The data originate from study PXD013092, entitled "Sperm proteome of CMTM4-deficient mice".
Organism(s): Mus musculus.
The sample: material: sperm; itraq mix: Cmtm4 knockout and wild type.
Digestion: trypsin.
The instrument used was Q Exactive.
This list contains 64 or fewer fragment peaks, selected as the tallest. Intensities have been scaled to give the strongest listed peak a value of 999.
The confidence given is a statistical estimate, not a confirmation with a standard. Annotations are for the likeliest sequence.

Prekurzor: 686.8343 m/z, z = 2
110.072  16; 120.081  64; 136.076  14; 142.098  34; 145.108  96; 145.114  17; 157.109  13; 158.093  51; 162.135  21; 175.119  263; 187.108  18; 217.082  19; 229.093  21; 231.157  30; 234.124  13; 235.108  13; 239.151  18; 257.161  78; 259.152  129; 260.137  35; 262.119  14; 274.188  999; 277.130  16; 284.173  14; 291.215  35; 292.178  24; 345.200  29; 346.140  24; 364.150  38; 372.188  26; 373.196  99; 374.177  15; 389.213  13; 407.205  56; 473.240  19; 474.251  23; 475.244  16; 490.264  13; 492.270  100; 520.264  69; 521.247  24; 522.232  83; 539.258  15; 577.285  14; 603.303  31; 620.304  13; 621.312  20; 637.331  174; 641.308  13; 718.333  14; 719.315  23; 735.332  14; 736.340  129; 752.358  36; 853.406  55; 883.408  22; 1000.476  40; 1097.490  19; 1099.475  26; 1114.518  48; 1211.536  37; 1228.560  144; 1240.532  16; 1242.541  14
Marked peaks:
| m/z | ion |
|---|---|
| 175.119 | y1 |
| 274.188 | y2 |
| 389.213 | y3 |
| 490.264 | y4 |
| 637.331 | y5 |
| 752.358 | y6 |
| 853.406 | y7 |
| 1000.476 | y8 |
| 1114.518 | y9 |
| 259.152 | b1 |
| 373.196 | b2 |
| 520.264 | b3 |
| 621.312 | b4 |
| 736.340 | b5 |
| 883.408 | b6 |
| 1099.475 | b8 |
| 157.109 | y1-H2O |
| 158.093 | y1-NH3 |
| 257.161 | y2-NH3 |
| 372.188 | y3-NH3 |
| 473.240 | y4-NH3 |
| 620.304 | y5-NH3 |
| 735.332 | y6-NH3 |
| 1097.490 | y9-NH3 |
| 603.303 | b4-H2O |
| 718.333 | b5-H2O |
| 719.315 | b5-NH3 |
| 231.157 | a1 |
| 345.200 | a2 |
| 492.270 | a3 |
| 217.082 | internal-TD |
| 234.124 | internal-NF-CO |
| 262.119 | internal-NF |
| 346.140 | internal-FTD-H2O |
| 364.150 | internal-FTD |
| 120.081 | immonium F |
| 145.108 | intact tag |
Likeliest peptide: [iTRAQ4plex]-NNFTDFTDVR (99%)
PTMs: an iTRAQ 4-plex tag on the N-terminus; Elemental formula: C57[13C]3H89N16[15N]O20; Calculated monoisotopic mass: 1371.6541 Da; Matched intensity: 79%; Bonds covered: 9 of 9; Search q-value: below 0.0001; Protein: Adenosine 5'-monophosphoramidase HINT3 (Hint3, Q9CPS6); Residues: 104-113